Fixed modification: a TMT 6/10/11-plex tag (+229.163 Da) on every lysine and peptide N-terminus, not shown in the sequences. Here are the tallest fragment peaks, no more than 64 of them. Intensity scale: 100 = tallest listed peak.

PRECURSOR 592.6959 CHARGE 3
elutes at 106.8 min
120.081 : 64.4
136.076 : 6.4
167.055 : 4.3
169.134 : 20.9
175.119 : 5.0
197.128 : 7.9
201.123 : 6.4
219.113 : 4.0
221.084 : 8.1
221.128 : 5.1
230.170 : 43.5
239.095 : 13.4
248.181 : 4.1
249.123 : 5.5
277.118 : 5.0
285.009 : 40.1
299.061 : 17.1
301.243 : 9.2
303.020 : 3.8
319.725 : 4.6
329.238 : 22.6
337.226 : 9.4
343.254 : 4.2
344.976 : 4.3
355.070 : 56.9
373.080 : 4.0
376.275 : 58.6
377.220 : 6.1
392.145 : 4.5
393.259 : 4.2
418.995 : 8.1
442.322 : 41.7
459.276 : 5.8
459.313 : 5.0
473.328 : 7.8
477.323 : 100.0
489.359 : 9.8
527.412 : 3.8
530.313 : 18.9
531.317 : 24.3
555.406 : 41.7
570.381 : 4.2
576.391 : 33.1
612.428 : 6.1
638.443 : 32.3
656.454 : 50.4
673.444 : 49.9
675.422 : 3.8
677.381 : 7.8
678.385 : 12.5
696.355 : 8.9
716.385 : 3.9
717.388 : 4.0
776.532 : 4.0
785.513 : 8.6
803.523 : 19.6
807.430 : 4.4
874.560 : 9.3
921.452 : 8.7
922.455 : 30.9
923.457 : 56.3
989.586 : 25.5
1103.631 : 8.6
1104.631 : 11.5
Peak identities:
* 376.275 = y1
* 477.323 = y2
* 576.391 = y3
* 673.444 = y4
* 337.226 = y4^2
* 329.238 = b1
* 442.322 = b2
* 555.406 = b3
* 656.454 = b4
* 803.523 = b5
* 874.560 = b6
* 989.586 = b7
* 1103.631 = b8
* 459.313 = y2-H2O
* 638.443 = b4-H2O
* 785.513 = b5-H2O
* 301.243 = a1
* 527.412 = a3
* 169.134 = PV-CO internal
* 197.128 = PV internal
* 201.123 = VT internal
* 219.113 = FA internal
* 221.128 = TF-CO internal
* 249.123 = TF internal
* 120.081 = immonium F
* 230.170 = tag ion
* 1104.631 = b8+i
Suggested sequence: VLITFADNPVTK
How sure: very high, 99%
Next best: none close
Theoretical neutral mass: 1775.0599 Da
From protein: Probable ribosome production factor 1 (CG6712, Q9VKB4)
Residues: 187-198
Protein's organism: Drosophila melanogaster
Neutral mass: 1775.066 Da

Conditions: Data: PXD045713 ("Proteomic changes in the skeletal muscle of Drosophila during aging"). The sample analysed here came from Drosophila melanogaster. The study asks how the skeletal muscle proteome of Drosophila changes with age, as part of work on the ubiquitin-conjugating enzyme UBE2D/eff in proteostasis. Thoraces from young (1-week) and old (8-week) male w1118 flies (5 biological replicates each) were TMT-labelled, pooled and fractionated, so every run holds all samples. Protease: trypsin. Peptides were fragmented with HCD and the spectra were recorded on Orbitrap Fusion.